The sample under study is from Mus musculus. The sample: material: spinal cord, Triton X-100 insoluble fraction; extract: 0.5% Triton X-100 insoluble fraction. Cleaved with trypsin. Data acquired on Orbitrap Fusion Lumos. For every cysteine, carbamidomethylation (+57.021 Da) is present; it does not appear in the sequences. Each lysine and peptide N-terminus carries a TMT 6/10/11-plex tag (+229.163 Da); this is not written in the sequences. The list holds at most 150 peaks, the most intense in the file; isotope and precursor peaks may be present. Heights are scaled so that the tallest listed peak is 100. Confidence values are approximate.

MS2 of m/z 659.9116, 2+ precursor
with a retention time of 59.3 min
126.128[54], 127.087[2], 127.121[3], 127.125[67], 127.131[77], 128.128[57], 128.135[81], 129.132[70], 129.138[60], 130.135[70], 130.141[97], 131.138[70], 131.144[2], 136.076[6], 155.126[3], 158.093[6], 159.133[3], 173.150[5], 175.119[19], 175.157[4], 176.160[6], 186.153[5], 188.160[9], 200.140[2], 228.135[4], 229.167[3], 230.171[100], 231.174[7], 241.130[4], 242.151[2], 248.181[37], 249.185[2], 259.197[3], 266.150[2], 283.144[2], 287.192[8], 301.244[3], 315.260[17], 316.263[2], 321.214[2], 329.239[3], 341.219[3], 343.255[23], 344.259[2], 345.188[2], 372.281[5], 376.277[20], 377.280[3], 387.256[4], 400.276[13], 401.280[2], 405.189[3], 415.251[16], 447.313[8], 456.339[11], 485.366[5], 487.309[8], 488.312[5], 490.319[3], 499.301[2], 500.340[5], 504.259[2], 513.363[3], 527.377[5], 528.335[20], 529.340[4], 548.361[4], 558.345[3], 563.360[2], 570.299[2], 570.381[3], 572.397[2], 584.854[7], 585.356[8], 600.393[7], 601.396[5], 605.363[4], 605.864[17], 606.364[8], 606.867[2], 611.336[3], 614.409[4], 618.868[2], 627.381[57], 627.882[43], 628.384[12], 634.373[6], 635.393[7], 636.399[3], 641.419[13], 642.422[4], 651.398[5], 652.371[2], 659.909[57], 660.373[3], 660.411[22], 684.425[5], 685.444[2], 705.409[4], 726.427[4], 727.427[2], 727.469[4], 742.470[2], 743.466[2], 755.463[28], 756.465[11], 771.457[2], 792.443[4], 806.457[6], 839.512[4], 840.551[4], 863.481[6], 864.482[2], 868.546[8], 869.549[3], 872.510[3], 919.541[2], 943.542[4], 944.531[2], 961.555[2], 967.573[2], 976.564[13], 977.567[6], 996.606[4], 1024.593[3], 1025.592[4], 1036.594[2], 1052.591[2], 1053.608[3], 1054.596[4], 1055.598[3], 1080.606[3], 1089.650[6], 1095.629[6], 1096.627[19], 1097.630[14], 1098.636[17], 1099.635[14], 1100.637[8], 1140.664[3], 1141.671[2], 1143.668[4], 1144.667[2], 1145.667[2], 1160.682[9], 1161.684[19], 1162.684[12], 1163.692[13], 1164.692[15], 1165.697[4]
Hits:
1. LGLGNSTAK (confidence 99%)
Modifications: only the fixed ones; Chemical formula: C52[13C]8H105N13[15N]2O17; Monoisotopic mass: 1317.8022 Da; Precursor error: +4.9 ppm; Bond coverage: 8 of 8; Protein: HECT-type E3 ubiquitin transferase (Herc1, E9PZP8); Location: 4217-4225; Species: Mus musculus
Peak annotations: 230.171 cleaved tag, 130.141 tag reporter, 128.135 tag reporter, 127.131 tag reporter, 130.135 tag reporter, 131.138 tag reporter, 129.132 tag reporter, 127.125 tag reporter, 129.138 tag reporter, 128.128 tag reporter, 659.909 p(2+), 126.128 tag reporter, 343.255 b1, 660.411 p(2+) isotope, 376.277 y1, 315.260 a1, 400.276 b2, 976.564 y8, 447.313 y2, 635.393 y4, 231.174 cleaved tag isotope, 806.457 y6, 977.567 y8 isotope, 485.366 a3, 684.425 b5, 651.398 p-NH3(2+), 372.281 a2, 943.542 b8, 548.361 y3, 377.280 y1 isotope, 872.510 b7, 570.381 b4, 513.363 b3, 127.121 tag reporter, 636.399 y4 isotope, 771.457 b6, 919.541 y7, 743.466 a6, 344.259 b1 isotope, 131.144 tag reporter, 401.280 b2 isotope, 316.263 a1 isotope
Further peaks fit a co-eluting peptide: GQILNIQM(ox)R [z=2] - 175.119 y1, 415.251 b2, 528.335 b3, 641.419 b4, 755.463 b5, 868.546 b6, 996.606 b7